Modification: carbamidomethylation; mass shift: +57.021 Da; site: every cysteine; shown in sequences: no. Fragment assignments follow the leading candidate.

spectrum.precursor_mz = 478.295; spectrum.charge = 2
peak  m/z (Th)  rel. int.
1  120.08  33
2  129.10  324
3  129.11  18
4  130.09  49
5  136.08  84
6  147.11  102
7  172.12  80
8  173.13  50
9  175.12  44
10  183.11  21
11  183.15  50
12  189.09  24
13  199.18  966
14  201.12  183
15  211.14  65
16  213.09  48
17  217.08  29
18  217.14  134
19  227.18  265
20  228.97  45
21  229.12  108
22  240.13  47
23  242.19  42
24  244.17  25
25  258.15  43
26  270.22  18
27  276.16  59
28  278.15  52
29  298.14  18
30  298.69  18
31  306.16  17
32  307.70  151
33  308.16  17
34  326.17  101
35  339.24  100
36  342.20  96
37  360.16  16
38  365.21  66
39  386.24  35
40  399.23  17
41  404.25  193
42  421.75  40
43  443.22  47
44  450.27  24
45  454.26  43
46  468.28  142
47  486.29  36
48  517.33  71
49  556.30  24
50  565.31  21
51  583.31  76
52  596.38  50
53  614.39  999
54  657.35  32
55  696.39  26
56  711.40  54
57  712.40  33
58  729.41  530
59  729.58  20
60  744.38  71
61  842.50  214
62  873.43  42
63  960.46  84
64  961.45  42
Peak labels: 147.11 y(1) +K; 276.16 y(2) +E; 404.25 y(3) +K; 517.33 y(4) +L; 614.39 y(5) +P; 307.70 y(5)^2+; 729.41 y(6) +D; 365.21 y(6)^2+; 842.50 y(7) +L; 421.75 y(7)^2+; 227.18 b(2) +LL; 342.20 b(3) +D; 129.10 y(1)-H2O; 130.09 y(1)-NH3; 258.15 y(2)-H2O; 386.24 y(3)-H2O; 596.38 y(5)-H2O; 298.69 y(5)-H2O^2+; 711.40 y(6)-H2O; 199.18 a(2); 183.15 int. PL-CO; 201.12 int. LD-CO; 211.14 int. PL; 213.09 int. DP; 229.12 int. LD; 242.19 int. LK; 326.17 int. LDP; 339.24 int. PLK; 454.26 int. DPLK; 468.28 int. PLKE
Match: LLDPLKEK
Conf.: secure
Lower-ranked matches: none
Elemental formula: C44H78N10O13; Calculated monoisotopic mass: 954.5750 Da; Explained intensity: 79%; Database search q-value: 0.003; Specificity: one end was not made by the enzyme; Residues whose order the peaks leave open: none

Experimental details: Conditions of this sample: organism: Metallosphaera javensis; material: whole cells; treatment: none (host monoculture). The sample was digested using trypsin. How were the spectra acquired? On Orbitrap Exploris 480, using HCD.